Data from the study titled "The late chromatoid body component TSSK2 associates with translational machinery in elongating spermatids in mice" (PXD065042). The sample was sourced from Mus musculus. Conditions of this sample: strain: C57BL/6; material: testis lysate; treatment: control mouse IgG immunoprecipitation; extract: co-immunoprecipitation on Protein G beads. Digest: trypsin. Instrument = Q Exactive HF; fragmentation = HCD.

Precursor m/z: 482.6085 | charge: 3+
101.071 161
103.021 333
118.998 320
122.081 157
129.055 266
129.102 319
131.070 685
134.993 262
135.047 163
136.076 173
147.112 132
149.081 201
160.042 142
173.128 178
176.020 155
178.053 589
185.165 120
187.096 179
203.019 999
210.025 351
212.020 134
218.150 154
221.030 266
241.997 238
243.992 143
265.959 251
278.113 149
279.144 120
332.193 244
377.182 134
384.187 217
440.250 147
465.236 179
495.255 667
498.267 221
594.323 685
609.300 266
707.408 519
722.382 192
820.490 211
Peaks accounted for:
147.112: y1 +K
218.150: y2 +A
332.193: y3 +N
495.255: y4 +Y
594.323: y5 +V
707.408: y6 +L
820.490: y7 +L
498.267: b5
129.102: y1-H2O
149.081: b3-NH3++
384.187: b4-NH3
609.300: b6-NH3
722.382: b7-NH3
101.071: a1
377.182: internal-VYN
136.076: imm(Y)
Leading candidate: QGKSPQLLVYNAK
Confidence: confident
PTMs: none | Chemical formula: C65H108N18O19 | Calculated monoisotopic mass: 1444.8038 Da | Measured neutral mass: 1444.804 Da | Order taken from the database: Q1-P5